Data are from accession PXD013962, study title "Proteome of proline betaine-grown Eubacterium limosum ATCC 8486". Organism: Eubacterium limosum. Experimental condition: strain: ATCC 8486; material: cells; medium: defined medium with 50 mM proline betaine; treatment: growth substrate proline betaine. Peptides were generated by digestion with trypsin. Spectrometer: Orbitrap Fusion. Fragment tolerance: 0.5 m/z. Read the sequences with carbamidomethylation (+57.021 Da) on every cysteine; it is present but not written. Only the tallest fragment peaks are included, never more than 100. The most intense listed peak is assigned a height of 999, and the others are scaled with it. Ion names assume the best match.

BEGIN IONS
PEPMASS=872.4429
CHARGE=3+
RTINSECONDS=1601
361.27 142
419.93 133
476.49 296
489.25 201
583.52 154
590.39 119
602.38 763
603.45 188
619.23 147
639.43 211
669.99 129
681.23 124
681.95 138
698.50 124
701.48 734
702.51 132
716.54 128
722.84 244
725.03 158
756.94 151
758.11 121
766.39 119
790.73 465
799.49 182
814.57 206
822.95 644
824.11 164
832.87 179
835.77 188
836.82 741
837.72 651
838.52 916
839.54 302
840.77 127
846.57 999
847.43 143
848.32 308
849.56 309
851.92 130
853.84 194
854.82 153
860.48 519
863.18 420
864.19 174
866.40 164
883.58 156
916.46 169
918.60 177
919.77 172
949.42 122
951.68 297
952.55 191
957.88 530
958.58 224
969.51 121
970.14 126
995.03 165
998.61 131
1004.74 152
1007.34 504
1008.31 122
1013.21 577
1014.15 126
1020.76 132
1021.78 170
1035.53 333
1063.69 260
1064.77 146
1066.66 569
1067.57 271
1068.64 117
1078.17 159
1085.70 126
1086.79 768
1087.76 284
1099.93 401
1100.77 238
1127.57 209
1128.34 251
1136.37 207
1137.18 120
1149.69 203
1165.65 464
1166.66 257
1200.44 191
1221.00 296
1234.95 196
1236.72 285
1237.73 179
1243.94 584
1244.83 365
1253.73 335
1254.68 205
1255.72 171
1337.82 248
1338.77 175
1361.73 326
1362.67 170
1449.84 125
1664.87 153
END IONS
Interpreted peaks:
361.27 y3+
489.25 y4+
602.38 y5+
701.48 y6+
838.52 y7+
419.93 y7++
951.68 y8+
476.49 y8++
1066.66 y9+
1165.65 y10+
1236.72 y11+
1337.82 y12+
790.73 y14++
848.32 y15++
883.58 y16++
969.51 y18++
1013.21 y19++
1086.79 y20++
1136.37 y21++
1200.44 y22++
1243.94 y23++
590.39 b5+
849.56 b8+
1035.53 b10+
1149.69 b11+
639.43 b12++
1449.84 b14+
957.88 b18++
1007.34 b19++
1063.69 b20++
1221.00 b23++
716.54 b14-H2O++
583.52 y10++ or y16-H2O+++
866.40 p-H2O+++
603.45 y5+ iso1
702.51 y6+ iso1
839.54 y7+ iso1
952.55 y8+ iso1
1067.57 y9+ iso1
1166.66 y10+ iso1
1237.73 y11+ iso1
1338.77 y12+ iso1
Likeliest peptide: KSQVFSTAADNQTAVDIHVLQGER via the M+1 peak, 0.30; or KSQVFSTAADNQ(+0.98)TAVDIHVLQGER, 0.20; or KSQVFSTAADN(+0.98)QTAVDIHVLQGER, 0.20
Observed mass: 2614.307 Da (M+1 peak)